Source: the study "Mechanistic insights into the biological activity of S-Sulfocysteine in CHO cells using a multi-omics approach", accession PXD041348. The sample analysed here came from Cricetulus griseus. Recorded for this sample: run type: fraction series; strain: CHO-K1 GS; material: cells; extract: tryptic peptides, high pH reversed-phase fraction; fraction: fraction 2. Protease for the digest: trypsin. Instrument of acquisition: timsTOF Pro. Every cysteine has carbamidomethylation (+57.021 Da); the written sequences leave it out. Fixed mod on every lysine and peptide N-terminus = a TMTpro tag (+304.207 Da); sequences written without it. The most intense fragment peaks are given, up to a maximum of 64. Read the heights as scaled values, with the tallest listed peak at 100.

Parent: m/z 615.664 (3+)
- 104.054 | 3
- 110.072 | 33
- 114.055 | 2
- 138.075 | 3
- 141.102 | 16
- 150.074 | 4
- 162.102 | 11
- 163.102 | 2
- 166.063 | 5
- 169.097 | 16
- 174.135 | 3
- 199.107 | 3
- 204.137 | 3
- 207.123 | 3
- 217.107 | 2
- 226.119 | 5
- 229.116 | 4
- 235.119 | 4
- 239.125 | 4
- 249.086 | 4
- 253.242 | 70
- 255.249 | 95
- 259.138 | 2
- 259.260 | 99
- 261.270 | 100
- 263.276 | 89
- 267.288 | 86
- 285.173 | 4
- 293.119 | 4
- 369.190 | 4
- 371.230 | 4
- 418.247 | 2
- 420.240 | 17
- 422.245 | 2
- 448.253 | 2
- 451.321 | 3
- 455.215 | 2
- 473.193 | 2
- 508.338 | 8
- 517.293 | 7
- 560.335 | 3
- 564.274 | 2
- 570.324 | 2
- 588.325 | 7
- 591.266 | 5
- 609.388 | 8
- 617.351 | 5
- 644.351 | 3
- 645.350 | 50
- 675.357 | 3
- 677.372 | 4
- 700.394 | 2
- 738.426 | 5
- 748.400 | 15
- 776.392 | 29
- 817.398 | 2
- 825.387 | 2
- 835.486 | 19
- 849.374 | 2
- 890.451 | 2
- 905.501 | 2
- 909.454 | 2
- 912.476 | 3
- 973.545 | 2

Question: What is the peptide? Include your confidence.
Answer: {"DPAGMPHPETGK": "firm"}

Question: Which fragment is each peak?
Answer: immonium M (104.054), immonium H (110.072), PAG internal (226.119), y5++ (418.247), b1 (420.240), y1 (451.321), y2 (508.338), b2 (517.293), a3 (560.335), b3-H2O (570.324), b3 (588.325), PAGMPH internal (591.266), y3 (609.388), b4 (645.350), y4 (738.426), a5 (748.400), b5 (776.392), y5 (835.486)